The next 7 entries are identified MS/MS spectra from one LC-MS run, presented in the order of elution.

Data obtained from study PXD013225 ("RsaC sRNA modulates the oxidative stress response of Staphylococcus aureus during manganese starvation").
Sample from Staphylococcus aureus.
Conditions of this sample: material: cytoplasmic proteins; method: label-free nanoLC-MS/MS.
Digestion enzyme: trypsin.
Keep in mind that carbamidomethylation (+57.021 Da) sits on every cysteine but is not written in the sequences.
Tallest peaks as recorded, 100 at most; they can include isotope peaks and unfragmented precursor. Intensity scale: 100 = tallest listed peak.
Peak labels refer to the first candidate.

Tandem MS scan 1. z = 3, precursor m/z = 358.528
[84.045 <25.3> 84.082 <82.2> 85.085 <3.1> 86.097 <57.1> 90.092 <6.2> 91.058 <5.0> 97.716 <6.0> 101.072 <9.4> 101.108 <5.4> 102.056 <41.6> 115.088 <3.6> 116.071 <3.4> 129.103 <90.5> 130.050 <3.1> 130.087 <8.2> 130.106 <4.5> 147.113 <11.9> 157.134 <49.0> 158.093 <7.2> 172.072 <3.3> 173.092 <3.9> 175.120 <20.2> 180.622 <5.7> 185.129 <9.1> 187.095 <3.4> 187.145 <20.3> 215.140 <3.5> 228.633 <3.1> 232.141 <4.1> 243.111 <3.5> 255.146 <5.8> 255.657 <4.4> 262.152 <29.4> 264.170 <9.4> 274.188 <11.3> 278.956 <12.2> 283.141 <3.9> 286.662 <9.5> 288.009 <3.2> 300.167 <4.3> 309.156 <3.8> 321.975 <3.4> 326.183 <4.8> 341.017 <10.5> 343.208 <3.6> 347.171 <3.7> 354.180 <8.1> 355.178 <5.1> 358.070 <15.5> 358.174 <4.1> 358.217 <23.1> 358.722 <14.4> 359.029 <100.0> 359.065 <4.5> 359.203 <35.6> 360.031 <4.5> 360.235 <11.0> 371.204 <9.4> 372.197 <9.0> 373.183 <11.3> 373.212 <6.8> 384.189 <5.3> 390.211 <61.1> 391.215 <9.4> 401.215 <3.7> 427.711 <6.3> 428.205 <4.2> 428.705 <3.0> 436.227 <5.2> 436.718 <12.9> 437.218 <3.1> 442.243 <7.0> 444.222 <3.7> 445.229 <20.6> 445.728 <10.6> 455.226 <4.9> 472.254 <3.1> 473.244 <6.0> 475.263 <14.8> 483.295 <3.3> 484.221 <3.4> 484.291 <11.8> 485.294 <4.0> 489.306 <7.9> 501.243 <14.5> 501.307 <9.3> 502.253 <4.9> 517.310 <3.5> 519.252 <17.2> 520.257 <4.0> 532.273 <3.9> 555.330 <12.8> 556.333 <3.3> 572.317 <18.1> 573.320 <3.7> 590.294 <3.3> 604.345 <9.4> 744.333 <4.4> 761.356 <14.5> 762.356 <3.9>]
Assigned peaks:
84.082 → K-NH3 immonium
85.085 → K-NH3 immonium 13C
101.108 → a1
129.103 → y1-H2O
130.087 → y1-NH3
130.106 → y1-H2O 13C
147.113 → y1
180.622 → y3^2
286.662 → y5^2
343.208 → y3-NH3
360.235 → y3
384.189 → b4-NH3
401.215 → b4
473.244 → y9^2
475.263 → y4
572.317 → y5
573.320 → y5 13C
Putative IDs:
1. KTGNTPDGRK - very likely
Mods: none | Monoisotopic mass: 1072.5625 Da | Explained intensity: 23% | Backbone bonds with an ion: 6 of 9 | From protein: Formate acetyltransferase (pflB, Q99WZ7) | Precursor neutral mass: 1072.562 Da | Residues the ladder does not order: T2-N4, G8-R9
Likely also present: AIKGNAEQSR, 3+, precursor 358.53. Ions: y1 175.120, b2 185.129, y2 262.152, y3 390.211, b5 484.291, y4 519.252, b6 555.330, y5 590.294, y7 761.356

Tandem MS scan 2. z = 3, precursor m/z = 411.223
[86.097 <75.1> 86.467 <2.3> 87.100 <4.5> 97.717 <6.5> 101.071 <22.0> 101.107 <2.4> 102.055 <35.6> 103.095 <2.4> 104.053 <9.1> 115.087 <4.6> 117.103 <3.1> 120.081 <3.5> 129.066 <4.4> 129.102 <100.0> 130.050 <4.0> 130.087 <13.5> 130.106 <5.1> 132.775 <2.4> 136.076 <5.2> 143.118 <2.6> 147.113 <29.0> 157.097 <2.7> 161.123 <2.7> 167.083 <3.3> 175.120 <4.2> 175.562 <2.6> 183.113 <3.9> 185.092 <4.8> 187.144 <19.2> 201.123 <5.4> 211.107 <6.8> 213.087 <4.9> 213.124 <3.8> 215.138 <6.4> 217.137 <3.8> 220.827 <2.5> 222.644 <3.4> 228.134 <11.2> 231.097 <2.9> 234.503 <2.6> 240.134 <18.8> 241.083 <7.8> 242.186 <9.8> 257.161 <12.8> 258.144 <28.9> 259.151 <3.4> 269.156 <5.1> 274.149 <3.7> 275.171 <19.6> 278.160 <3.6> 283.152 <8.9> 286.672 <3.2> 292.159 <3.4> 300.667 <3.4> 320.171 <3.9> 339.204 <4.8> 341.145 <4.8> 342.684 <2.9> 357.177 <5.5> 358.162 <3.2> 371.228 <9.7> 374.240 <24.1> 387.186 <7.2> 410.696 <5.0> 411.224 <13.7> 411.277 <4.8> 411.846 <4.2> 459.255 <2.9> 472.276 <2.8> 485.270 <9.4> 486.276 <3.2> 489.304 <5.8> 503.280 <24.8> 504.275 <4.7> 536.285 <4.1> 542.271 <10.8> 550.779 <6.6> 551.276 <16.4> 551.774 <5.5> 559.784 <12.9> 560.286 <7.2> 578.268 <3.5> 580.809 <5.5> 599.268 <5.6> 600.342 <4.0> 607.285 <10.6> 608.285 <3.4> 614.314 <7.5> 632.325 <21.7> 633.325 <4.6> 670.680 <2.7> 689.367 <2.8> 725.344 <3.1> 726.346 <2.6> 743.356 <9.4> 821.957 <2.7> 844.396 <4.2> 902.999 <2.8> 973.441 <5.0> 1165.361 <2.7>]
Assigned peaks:
86.097 → L/I immonium
87.100 → L/I immonium 13C
101.071 → Q immonium
101.107 → K immonium
102.055 → E immonium
129.102 → y1-H2O
130.087 → y1-NH3
130.106 → y1-H2O 13C
147.113 → y1
213.087 → internal-ET-H2O
228.134 → internal-VQ
231.097 → internal-ET
242.186 → b2
257.161 → y2-H2O
258.144 → y2-NH3
275.171 → y2
292.159 → b5-NH3^2
300.667 → b5^2
357.177 → internal-EVQ
358.162 → internal-EEV
371.228 → b3
374.240 → y3
411.224 → precursor^3
472.276 → b4
485.270 → y4-H2O
486.276 → y4-H2O 13C
503.280 → y4
550.779 → y9-H2O^2
551.276 → y9-NH3^2
551.774 → y9-NH3^2 13C
559.784 → y9^2
560.286 → y9^2 13C
614.314 → y5-H2O
632.325 → y5
633.325 → y5 13C
743.356 → y6-NH3
844.396 → y7-NH3
973.441 → y8-NH3
Putative IDs:
1. LKETQEEVQK - near certain
Mods: none | Monoisotopic mass: 1230.6456 Da | Explained intensity: 66% | Backbone bonds with an ion: 9 of 9 | From protein: ATP synthase subunit b (atpF, Q99SF1) | Precursor neutral mass: 1230.647 Da | Residues the ladder does not order: none

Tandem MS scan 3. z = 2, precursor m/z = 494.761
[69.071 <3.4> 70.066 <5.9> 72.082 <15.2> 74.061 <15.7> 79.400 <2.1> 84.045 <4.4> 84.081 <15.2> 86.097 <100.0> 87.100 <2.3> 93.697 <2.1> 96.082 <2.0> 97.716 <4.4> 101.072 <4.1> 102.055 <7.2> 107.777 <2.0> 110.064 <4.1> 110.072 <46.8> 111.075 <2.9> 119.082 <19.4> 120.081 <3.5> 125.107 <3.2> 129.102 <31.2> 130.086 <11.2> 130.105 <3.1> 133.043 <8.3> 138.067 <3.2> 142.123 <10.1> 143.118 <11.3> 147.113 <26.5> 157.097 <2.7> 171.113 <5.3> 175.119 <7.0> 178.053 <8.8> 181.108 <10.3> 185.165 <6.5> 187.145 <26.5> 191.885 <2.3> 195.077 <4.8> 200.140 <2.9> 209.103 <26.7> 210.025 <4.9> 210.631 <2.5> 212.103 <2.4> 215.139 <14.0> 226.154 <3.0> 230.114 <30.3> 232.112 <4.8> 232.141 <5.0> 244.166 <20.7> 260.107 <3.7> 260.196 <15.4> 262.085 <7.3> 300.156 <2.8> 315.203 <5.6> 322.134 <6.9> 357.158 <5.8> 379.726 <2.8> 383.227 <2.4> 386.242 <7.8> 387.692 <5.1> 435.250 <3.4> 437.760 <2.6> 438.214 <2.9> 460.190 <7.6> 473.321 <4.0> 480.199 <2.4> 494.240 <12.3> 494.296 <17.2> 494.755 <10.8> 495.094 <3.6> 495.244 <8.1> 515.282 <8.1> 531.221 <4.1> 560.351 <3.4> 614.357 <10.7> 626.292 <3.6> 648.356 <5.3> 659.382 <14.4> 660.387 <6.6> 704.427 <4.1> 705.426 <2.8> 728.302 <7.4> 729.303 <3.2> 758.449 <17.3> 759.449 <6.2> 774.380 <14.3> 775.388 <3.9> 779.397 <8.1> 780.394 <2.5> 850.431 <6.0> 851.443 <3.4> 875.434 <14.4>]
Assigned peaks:
70.066 → P immonium
72.082 → V immonium
74.061 → T immonium
84.045 → E-H2O immonium
84.081 → K-NH3 immonium
86.097 → L/I immonium
87.100 → L/I immonium 13C
102.055 → E immonium
129.102 → y1-H2O
130.086 → y1-NH3
130.105 → y1-H2O 13C
133.043 → C(cam) immonium
147.113 → y1
187.145 → a2
215.139 → b2
226.154 → y2-H2O
244.166 → y2
300.156 → internal-VEA
315.203 → y3
357.158 → b3-H2O
386.242 → y4
387.692 → y7^2
438.214 → y8^2
460.190 → internal-CVEA
515.282 → y5
614.357 → y6
774.380 → y7
775.388 → y7 13C
875.434 → y8
Putative IDs:
1. ITCVEAAPK - very likely
2. LTCVEAAPK - long shot
Leucine and isoleucine cannot be told apart here.
Mods: only the fixed ones | Monoisotopic mass: 987.5059 Da | Explained intensity: 47% | Backbone bonds with an ion: 8 of 8 | From protein: Type II NADH:quinone oxidoreductase (SAV0941, Q99VE0) | Precursor neutral mass: 987.507 Da | Residues the ladder does not order: none

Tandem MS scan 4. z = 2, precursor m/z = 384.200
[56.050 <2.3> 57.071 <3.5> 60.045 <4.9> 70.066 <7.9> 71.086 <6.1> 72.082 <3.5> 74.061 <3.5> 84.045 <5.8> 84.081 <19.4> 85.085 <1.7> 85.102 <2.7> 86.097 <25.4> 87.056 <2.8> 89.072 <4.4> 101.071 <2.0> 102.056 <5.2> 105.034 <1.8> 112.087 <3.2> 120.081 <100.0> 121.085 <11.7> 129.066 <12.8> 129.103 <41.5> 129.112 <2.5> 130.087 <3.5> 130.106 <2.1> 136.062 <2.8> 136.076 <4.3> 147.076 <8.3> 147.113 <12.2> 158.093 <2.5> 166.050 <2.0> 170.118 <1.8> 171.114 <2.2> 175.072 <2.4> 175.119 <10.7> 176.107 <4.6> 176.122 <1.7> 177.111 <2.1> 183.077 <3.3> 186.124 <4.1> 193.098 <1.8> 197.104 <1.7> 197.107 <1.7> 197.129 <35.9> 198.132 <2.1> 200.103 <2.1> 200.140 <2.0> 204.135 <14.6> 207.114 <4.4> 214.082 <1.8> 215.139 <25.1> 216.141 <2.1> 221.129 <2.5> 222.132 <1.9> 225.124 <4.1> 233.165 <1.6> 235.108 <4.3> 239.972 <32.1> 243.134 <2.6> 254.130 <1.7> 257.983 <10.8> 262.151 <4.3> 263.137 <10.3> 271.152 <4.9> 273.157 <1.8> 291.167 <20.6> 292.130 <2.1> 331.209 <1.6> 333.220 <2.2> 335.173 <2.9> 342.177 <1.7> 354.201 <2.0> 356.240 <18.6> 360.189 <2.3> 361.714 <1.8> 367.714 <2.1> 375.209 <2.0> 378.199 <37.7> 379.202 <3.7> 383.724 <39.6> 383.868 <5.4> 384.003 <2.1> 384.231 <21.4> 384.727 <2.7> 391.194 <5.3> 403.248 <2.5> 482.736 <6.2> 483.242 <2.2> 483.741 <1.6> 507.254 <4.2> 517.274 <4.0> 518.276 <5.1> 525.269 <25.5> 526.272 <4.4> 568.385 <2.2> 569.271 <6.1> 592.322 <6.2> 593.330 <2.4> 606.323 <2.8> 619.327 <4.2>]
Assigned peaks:
60.045 → S immonium
84.045 → E-H2O immonium
84.081 → K-NH3 immonium
85.085 → K-NH3 immonium 13C
86.097 → L/I immonium
102.056 → a1
120.081 → F immonium
121.085 → F immonium 13C
129.103 → y1-H2O
130.087 → y1-NH3
130.106 → y1-H2O 13C
147.076 → internal-SS-CO
147.113 → y1
175.072 → internal-SS
186.124 → y2-H2O
204.135 → y2
207.114 → internal-FS-CO
215.139 → a2
216.141 → a2 13C
225.124 → b2-H2O
235.108 → internal-FS
243.134 → b2
254.130 → y5-H2O^2
263.137 → y5^2
273.157 → y3-H2O
291.167 → y3
360.189 → y4-H2O
378.199 → y4
379.202 → y4 13C
507.254 → y5-H2O
525.269 → y5
526.272 → y5 13C
Putative IDs:
1. EIFSSGK - near certain
Mods: none | Monoisotopic mass: 766.3861 Da | Explained intensity: 53% | Backbone bonds with an ion: 5 of 6 | Precursor neutral mass: 766.385 Da | Residues the ladder does not order: E1-I2

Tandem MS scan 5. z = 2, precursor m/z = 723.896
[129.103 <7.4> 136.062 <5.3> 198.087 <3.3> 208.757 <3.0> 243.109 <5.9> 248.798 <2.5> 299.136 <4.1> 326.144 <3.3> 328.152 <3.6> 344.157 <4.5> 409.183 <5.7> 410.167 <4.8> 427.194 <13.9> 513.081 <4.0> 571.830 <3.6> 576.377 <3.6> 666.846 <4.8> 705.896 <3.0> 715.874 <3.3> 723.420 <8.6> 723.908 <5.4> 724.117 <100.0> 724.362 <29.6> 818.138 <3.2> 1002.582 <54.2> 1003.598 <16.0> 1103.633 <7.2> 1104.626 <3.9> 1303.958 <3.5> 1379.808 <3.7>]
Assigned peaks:
129.103 → y1-H2O
243.109 → b3
326.144 → b4-H2O
328.152 → internal-TPE
344.157 → b4
427.194 → b5-H2O
576.377 → y5
1002.582 → y9
1103.633 → y10
1104.626 → y10 13C
Putative IDs:
1. GANTTPETVSLTKK - very likely
Mods: none | Monoisotopic mass: 1445.7726 Da | Explained intensity: 33% | Backbone bonds with an ion: 4 of 13 | From protein: UDP-N-acetylmuramoyl-L-alanyl-D-glutamate--L-lysine ligase (murE, P65479) | Precursor neutral mass: 1445.777 Da | Residues the ladder does not order: G1-N3, P6-V9, S10-K14

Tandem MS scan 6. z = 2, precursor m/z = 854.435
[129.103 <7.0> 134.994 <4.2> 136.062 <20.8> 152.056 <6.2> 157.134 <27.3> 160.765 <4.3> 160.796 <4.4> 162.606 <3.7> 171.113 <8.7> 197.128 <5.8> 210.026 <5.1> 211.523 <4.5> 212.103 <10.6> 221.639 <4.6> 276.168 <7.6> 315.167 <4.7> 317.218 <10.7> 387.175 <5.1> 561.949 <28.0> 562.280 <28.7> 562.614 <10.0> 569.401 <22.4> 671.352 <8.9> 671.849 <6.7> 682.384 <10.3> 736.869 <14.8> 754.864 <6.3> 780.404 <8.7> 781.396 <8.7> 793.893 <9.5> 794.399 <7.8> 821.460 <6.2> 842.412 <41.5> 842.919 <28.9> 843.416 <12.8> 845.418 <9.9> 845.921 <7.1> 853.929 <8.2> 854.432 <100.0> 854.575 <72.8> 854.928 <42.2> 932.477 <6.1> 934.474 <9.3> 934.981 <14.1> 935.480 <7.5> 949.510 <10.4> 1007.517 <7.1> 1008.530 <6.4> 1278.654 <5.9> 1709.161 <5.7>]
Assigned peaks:
129.103 → y1-H2O
315.167 → b3
317.218 → y3
754.864 → y13^2
821.460 → y7
845.418 → precursor-H2O^2
845.921 → precursor-H2O^2 13C
854.432 → precursor^2
854.928 → precursor^2 13C
932.477 → y8-NH3
949.510 → y8
1278.654 → y11
Putative IDs:
1. KADDETVQKFNDGLK - very likely
Mods: none | Monoisotopic mass: 1706.8475 Da | Explained intensity: 30% | Backbone bonds with an ion: 6 of 14 | Precursor neutral mass: 1706.855 Da | Residues the ladder does not order: K1-A2, E5-V7, K9-D12, G13-K15

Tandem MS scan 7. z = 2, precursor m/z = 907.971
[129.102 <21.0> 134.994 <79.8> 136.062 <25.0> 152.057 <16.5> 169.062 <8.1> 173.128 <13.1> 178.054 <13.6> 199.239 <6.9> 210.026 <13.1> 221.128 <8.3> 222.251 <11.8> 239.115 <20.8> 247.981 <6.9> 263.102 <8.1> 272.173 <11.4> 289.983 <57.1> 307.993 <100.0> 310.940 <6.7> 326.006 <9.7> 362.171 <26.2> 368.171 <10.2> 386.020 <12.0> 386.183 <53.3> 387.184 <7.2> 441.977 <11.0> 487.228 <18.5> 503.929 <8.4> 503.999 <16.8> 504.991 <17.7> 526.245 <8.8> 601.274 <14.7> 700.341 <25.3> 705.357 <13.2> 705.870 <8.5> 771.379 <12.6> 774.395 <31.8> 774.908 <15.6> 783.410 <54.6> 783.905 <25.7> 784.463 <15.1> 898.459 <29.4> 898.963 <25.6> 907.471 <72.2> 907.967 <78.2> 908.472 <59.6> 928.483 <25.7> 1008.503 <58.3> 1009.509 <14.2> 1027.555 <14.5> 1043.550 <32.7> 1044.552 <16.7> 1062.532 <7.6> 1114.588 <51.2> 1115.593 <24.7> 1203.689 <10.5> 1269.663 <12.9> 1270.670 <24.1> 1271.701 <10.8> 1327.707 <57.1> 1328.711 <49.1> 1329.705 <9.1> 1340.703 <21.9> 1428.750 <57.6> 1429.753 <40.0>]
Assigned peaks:
129.102 → y1-H2O
263.102 → b2
362.171 → b3
771.379 → b7-NH3
928.483 → y8
1027.555 → y9
1269.663 → y11
1340.703 → y12
Putative IDs:
1. FDVIANQVGINPDREK - very likely
Mods: none | Monoisotopic mass: 1813.9323 Da | Explained intensity: 9% | Backbone bonds with an ion: 6 of 15 | Precursor neutral mass: 1813.927 Da | Residues the ladder does not order: F1-D2, N6-Q7, G9-K16
Likely also present: TFHTGGVAGSDITQGLPR, 2+, precursor 907.46. Ions: y2 272.173, b3 386.183, b4 487.228, b6 601.274, b7 700.341, y7 784.463, y10 1043.550, y11 1114.588, y13 1270.670, y14 1327.707, y15 1428.750